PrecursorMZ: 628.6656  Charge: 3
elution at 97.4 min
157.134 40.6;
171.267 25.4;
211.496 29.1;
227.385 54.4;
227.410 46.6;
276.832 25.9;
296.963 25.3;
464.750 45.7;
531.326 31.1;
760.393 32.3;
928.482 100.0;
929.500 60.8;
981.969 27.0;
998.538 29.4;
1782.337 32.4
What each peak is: 157.13 = a2 | 464.75 = y9(2+) | 531.33 = y5 | 760.39 = y7 | 928.48 = y9
What it could be:
1. ALNASDLGITPANDGSVIR (30%)
2. ALNASDIGITPANDGSVIR (30%)
Mass alone cannot separate the I and L versions.

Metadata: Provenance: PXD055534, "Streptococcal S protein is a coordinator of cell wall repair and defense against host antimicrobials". The sample under study is from Streptococcus pneumoniae D39. Experimental condition: strain: D39; material: cell lysate; medium: C+Y medium; time: exponential phase (OD600 0.2); extract: GFP-Trap pull-down. The protease used was trypsin. Recorded on Orbitrap Exploris 480.